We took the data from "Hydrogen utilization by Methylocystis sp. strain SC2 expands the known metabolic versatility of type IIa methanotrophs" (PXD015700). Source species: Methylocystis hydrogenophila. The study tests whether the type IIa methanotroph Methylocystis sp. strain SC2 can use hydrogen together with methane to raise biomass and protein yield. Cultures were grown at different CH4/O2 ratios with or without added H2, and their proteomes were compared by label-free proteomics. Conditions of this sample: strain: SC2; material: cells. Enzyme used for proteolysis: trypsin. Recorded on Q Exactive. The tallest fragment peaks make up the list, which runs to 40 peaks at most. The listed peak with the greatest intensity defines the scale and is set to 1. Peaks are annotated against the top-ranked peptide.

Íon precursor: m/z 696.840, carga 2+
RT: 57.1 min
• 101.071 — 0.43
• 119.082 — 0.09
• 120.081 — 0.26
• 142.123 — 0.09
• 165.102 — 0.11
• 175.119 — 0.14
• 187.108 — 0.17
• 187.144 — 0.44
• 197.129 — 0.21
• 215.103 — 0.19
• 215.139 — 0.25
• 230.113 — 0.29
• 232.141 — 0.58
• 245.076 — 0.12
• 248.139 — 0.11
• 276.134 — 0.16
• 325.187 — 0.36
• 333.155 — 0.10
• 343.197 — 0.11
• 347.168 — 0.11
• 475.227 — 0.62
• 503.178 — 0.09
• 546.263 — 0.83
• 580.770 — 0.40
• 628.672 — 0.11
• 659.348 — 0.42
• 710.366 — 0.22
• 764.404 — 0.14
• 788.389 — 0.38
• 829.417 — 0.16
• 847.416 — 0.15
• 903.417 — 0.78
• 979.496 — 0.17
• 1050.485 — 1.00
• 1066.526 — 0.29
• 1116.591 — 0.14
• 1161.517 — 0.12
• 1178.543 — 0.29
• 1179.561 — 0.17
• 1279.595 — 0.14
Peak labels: y(10)+ at 1050.485; y(6)+ at 546.263; y(9)+ at 903.417; y(5)+ at 475.227; y(2)+ at 232.141; a(2)+ at 187.144; immonium Q at 101.071; y(7)+ at 659.348; y(11)-H2O++ at 580.770; y(8)+ at 788.389; b(3)-H2O+ at 325.187; y(11)+ at 1178.543; TQ internal at 230.113; immonium F at 120.081; b(2)+ at 215.139; b(2)-H2O+ at 197.129; QF internal at 276.134; b(7)-H2O+ at 829.417; b(7)+ at 847.416; y(1)+ at 175.119; y(12)+ at 1279.595; y(11)-NH3+ at 1161.517; DE internal at 245.076; y(3)+ at 347.168; QF-CO internal at 248.139; b(3)+ at 343.197
Interpretation: ITQFDELAGADGR
Conf.: very strong
Calculated mass: 1391.6681 Da
Matched intensity: 81%
Bonds covered: 11 of 12
Neutral mass: 1391.665 Da